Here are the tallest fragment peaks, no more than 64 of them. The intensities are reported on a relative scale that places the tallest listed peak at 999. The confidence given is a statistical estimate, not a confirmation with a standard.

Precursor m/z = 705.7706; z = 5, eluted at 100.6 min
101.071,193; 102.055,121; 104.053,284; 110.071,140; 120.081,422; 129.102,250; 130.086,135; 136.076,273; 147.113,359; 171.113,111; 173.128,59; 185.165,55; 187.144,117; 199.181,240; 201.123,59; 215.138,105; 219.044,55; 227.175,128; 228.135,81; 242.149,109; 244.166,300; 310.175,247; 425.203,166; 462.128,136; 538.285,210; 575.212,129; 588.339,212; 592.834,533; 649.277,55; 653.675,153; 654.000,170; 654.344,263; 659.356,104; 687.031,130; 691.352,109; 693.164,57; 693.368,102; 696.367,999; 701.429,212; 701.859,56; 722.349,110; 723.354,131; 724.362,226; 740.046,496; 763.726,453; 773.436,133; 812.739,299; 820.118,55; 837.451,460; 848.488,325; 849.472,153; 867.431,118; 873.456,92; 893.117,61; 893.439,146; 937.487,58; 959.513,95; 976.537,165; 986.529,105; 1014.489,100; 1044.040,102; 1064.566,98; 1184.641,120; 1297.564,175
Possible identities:
- TYLRLRPDRVAMQDATAQM[Oxidation]AMLQFISSGLPK - 50%
- TYLRLRPDRVAMQDATAQMAM[Oxidation]LQFISSGLPK - 35%
- TYLRLRPDRVAM[Oxidation]QDATAQMAMLQFISSGLPK - 5%
Precursor neutral mass: 3523.817 Da
What each peak is for the first candidate:
101.071,193 <imm Q>; 102.055,121 <unassigned>; 104.053,284 <imm M>; 110.071,140 <unassigned>; 120.081,422 <imm F>; 129.102,250 <y1-H2O>; 130.086,135 <y1-NH3>; 136.076,273 <imm Y>; 147.113,359 <y1>; 171.113,111 <unassigned>; 173.128,59 <unassigned>; 185.165,55 <unassigned>; 187.144,117 <unassigned>; 199.181,240 <unassigned>; 201.123,59 <unassigned>; 215.138,105 <unassigned>; 219.044,55 <unassigned>; 227.175,128 <unassigned>; 228.135,81 <unassigned>; 242.149,109 <y5-H2O(2+)>; 244.166,300 <y2>; 310.175,247 <unassigned>; 425.203,166 <unassigned>; 462.128,136 <unassigned>; 538.285,210 <unassigned>; 575.212,129 <unassigned>; 588.339,212 <y6>; 592.834,533 <unassigned>; 649.277,55 <unassigned>; 653.675,153 <b17(3+)>; 654.000,170 <unassigned>; 654.344,263 <unassigned>; 659.356,104 <unassigned>; 687.031,130 <unassigned>; 691.352,109 <unassigned>; 693.164,57 <unassigned>; 693.368,102 <unassigned>; 696.367,999 <b18(3+)>; 701.429,212 <y7>; 701.859,56 <unassigned>; 722.349,110 <unassigned>; 723.354,131 <unassigned>; 724.362,226 <unassigned>; 740.046,496 <unassigned>; 763.726,453 <unassigned>; 773.436,133 <unassigned>; 812.739,299 <b21(3+)>; 820.118,55 <unassigned>; 837.451,460 <unassigned>; 848.488,325 <y8>; 849.472,153 <unassigned>; 867.431,118 <unassigned>; 873.456,92 <unassigned>; 893.117,61 <b23(3+)>; 893.439,146 <unassigned>; 937.487,58 <unassigned>; 959.513,95 <y9-NH3>; 976.537,165 <y9>; 986.529,105 <unassigned>; 1014.489,100 <unassigned>; 1044.040,102 <b18(2+)>; 1064.566,98 <unassigned>; 1184.641,120 <unassigned>; 1297.564,175 <unassigned>

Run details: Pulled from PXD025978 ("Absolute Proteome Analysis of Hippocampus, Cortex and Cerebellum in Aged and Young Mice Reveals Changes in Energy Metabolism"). Organism(s): Mus musculus. Experimental condition: strain: C57BL/10J; extract: SDS lysate, MED FASP LysC and trypsin digest. Proteins were cut into peptides with trypsin. The measurements used Q Exactive HF as the mass spectrometer and HCD for fragmentation.